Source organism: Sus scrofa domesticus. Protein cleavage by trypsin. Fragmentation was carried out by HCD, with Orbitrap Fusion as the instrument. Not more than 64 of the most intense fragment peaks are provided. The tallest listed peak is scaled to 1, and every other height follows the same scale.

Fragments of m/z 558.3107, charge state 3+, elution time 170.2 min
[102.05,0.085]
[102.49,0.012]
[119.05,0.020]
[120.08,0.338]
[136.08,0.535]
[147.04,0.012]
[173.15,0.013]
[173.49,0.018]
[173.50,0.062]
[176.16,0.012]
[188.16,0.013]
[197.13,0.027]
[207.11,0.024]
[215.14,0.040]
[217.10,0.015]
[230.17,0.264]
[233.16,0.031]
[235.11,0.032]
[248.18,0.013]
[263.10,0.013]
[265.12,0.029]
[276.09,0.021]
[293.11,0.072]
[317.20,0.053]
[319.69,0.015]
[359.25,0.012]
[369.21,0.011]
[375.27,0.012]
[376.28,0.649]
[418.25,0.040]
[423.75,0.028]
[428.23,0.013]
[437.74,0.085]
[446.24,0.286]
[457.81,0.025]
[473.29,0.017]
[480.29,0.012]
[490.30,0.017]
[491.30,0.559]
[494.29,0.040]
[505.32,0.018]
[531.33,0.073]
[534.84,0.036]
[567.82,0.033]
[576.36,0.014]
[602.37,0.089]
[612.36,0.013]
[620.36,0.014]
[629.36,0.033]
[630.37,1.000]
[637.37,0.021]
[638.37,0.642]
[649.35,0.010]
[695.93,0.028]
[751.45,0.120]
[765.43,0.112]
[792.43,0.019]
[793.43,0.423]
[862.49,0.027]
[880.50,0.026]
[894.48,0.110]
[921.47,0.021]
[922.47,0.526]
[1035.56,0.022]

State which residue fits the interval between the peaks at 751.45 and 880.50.
That is a gap of 129.05, so it matches glutamate (E) (residue mass 129.04).

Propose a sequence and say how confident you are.
(tmt)-SELAYEIFDK(tmt), probability 0.99

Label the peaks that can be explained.
ion	m/z
E immonium	102.05
F immonium	120.08
Y immonium	136.08
int(AY-28)	207.11
cleaved tag	230.17
int(AY)	235.11
int(FD)	263.10
int(YE-28)	265.12
int(YE)	293.11
b1	317.20
y3^2+	319.69
y1-17	359.25
y1	376.28
a2	418.25
b2-18	428.23
b2	446.24
y2-18	473.29
y2	491.30
a3	531.33
a4	602.37
b4-18	612.36
y3-18	620.36
b4	630.37
y3	638.37
y4	751.45
a5	765.43
b5	793.43
y5-18	862.49
y5	880.50
a6	894.48
b6	922.47
b7	1035.56

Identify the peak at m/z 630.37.
m/z 630.37 = b4; the first 4 residues (SELA), charge 1+.